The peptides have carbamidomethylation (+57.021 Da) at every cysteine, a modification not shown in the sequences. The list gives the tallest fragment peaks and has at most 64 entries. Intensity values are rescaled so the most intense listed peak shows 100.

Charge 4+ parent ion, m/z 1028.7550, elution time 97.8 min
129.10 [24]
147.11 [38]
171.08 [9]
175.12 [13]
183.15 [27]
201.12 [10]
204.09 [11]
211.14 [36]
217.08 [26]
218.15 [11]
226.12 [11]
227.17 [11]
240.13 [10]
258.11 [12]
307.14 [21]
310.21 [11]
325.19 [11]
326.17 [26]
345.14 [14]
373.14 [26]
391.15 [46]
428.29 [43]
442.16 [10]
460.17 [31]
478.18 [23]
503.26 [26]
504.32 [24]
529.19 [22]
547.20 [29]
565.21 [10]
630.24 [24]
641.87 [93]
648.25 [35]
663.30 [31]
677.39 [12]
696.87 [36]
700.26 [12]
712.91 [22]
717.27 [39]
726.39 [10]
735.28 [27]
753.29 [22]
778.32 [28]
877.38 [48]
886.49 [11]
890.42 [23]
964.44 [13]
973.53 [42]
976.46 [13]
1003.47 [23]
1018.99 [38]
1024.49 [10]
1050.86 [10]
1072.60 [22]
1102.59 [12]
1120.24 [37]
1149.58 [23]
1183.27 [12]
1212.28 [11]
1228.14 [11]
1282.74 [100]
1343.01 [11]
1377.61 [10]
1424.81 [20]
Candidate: SSDTSSTSPLNSSASQEELHQDEGLVAAPIVSNSEKPIAK with an M+1 precursor - good, 85%; or anything else - speculative, 15%
Elemental formula: C171H280N48O69 | Monoisotopic mass: 4109.9877 Da | Intensity explained: 58% | Source protein: Zinc finger protein 318 (ZNF318, Q5VUA4) | Position in protein: 1609-1648 | Species: Homo sapiens
Marked peaks:
129.10 [24] (y(1)-H2O)
147.11 [38] (y(1))
171.08 [9] (?)
175.12 [13] (?)
183.15 [27] (PL-CO internal)
201.12 [10] (y(2)-NH3)
204.09 [11] (?)
211.14 [36] (PL internal)
217.08 [26] (DT internal)
218.15 [11] (y(2))
226.12 [11] (?)
227.17 [11] (?)
240.13 [10] (AAP internal)
258.11 [12] (QE internal)
307.14 [21] (?)
310.21 [11] (PIV internal)
325.19 [11] (PLN internal)
326.17 [26] (?)
345.14 [14] (SQE internal)
373.14 [26] (b(4)-H2O)
391.15 [46] (b(4))
428.29 [43] (y(4))
442.16 [10] (?)
460.17 [31] (b(5)-H2O)
478.18 [23] (b(5))
503.26 [26] (?)
504.32 [24] (?)
529.19 [22] (?)
547.20 [29] (b(6)-H2O)
565.21 [10] (b(6))
630.24 [24] (?)
641.87 [93] (y(12)^2+)
648.25 [35] (b(7)-H2O)
663.30 [31] (?)
677.39 [12] (y(13)^2+)
696.87 [36] (?)
700.26 [12] (?)
712.91 [22] (y(14)^2+)
717.27 [39] (?)
726.39 [10] (?)
735.28 [27] (b(8)-H2O)
753.29 [22] (b(8))
778.32 [28] (?)
877.38 [48] (?)
886.49 [11] (y(8))
890.42 [23] (?)
964.44 [13] (?)
973.53 [42] (y(9))
976.46 [13] (?)
1003.47 [23] (?)
1018.99 [38] (?)
1024.49 [10] (?)
1050.86 [10] (?)
1072.60 [22] (y(10))
1102.59 [12] (?)
1120.24 [37] (y(32)^3+)
1149.58 [23] (?)
1183.27 [12] (?)
1212.28 [11] (?)
1228.14 [11] (?)
1282.74 [100] (y(12))
1343.01 [11] (?)
1377.61 [10] (?)
1424.81 [20] (y(14))

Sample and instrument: The sample derives from Homo sapiens. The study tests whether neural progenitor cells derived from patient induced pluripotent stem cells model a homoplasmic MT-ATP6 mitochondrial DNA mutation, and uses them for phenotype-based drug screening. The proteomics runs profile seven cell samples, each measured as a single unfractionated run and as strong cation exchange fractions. The sample: method: strong cation exchange fractionation; extract: strong cation exchange peptide fraction; fraction: SCX fraction 4. The protease here was trypsin. Frag. method: HCD.